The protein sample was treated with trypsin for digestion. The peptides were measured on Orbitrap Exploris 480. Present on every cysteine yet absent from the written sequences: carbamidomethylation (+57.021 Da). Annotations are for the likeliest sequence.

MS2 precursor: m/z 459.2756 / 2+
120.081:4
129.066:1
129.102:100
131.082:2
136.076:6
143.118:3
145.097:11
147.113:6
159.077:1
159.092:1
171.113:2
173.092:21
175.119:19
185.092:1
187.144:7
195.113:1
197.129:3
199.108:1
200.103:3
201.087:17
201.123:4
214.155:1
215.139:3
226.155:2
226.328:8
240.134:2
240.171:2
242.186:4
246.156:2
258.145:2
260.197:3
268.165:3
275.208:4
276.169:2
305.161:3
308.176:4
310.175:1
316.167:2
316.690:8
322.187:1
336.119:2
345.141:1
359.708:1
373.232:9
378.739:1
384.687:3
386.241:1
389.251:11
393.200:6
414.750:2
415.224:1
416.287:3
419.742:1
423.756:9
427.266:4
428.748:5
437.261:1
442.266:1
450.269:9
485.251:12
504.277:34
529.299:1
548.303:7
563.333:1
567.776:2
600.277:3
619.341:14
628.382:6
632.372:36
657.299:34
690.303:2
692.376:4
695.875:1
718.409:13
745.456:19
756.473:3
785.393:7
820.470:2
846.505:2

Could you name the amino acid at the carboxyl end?
Arginine [R].

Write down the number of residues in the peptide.
8 amino acid residues.

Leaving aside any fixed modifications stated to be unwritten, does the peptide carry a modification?
No, nothing to report.

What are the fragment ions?
145.097 = a2, 173.092 = b2, 175.119 = y1, 268.165 = b3-H2O, 276.169 = y2, 308.176 = y5-NH3 2+, 316.690 = y5 2+, 373.232 = y6 2+, 389.251 = y3, 414.750 = y7-H2O 2+, 423.756 = y7 2+, 450.269 = prec-H2O 2+, 504.277 = y4, 529.299 = b5, 632.372 = y5, 745.456 = y6, 846.505 = y7

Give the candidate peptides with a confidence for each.
ATLKDITR, very strong, 99%

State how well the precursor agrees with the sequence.
A theoretical m/z of 459.2744 puts the error at +2.7 ppm.